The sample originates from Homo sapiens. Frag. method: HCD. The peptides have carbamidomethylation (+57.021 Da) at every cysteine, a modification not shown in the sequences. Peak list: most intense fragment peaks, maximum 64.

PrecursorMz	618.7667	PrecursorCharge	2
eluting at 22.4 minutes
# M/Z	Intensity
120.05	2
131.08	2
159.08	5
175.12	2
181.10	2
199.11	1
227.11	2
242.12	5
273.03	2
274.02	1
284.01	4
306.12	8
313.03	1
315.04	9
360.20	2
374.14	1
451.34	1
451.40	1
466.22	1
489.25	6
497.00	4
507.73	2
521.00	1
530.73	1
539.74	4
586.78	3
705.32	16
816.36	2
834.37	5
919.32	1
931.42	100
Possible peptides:
1. SAM[Oxidation]PESEENAR: confident
Theoretical neutral mass: 1235.5088 Da; Error: +8.1 ppm; Backbone bonds with an ion: 7 of 10; Protein match: Mucin-15 (MUC15, Q8N387); Observed mass: 1235.519 Da
Peak labels: 175.12 [y1]; 360.20 [y3]; 489.25 [y4]; 705.32 [y6]; 834.37 [y7]; 931.42 [y8]; 466.22 [y8^2+]; 539.74 [y9^2+]; 159.08 [b2]; 306.12 [b3]; 816.36 [y7-H2O]; 507.73 [y9-CH4SO^2+]; 530.73 [y9-H2O^2+]; 242.12 [b3-CH4SO]; 131.08 [a2]; 199.11 [int PE-CO]; 227.11 [int PE]; 374.14 [int M[Oxidation]PE]